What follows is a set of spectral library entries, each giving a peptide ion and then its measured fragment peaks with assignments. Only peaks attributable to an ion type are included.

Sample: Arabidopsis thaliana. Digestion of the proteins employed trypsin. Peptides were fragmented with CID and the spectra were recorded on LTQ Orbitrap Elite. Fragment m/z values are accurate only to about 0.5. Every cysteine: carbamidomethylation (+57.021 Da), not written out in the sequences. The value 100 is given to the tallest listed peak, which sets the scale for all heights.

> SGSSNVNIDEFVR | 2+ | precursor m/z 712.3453
274.22 3 y(2)
301.24 2 b(4)-H2O
415.22 3 b(5)-H2O
421.53 9 y(3)
433.24 3 b(5)
514.35 4 b(6)-H2O
515.48 25 b(6)-NH3
532.44 14 b(6) or y(4)-H2O
550.54 6 y(4)
628.45 2 b(7)-H2O
640.60 3 y(11)(2+)
665.32 30 y(5)
703.76 25 p-H2O(2+)
741.52 4 b(8)-H2O
759.49 9 b(8)
778.66 21 y(6)
892.51 100 y(7)
893.66 4 y(7) iso1
991.74 20 y(8)
1105.61 19 y(9)
1150.82 4 b(11)
1249.69 6 b(12)
Match probability: 0.99

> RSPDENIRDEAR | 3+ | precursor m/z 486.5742
175.13 4 y(1)
246.34 13 y(2)
380.68 23 y(6)(2+)
437.39 100 y(7)(2+)
502.11 58 y(8)(2+)
542.46 23 b(9)(2+)
585.64 11 b(5)
607.13 75 b(10)(2+)
628.25 6 y(5)-H2O
633.42 12 b(11)-H2O(2+)
651.45 54 y(11)(2+)
Match probability: 0.99

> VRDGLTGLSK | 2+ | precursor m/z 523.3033
216.31 5 y(2)-H2O
239.30 8 b(2)-NH3
256.35 9 b(2)
371.36 27 b(3)
404.49 13 y(4)
505.35 49 y(5)
514.33 100 p-H2O(2+)
541.50 7 b(5)
618.61 5 y(6)
624.59 4 b(6)-H2O
642.58 11 b(6)
657.50 3 y(7)-H2O
675.67 21 y(7)
699.54 19 b(7)
772.56 4 y(8)-H2O
790.83 15 y(8)
812.56 76 b(8)
881.55 13 b(9)-H2O
899.68 53 b(9)
Match probability: 0.99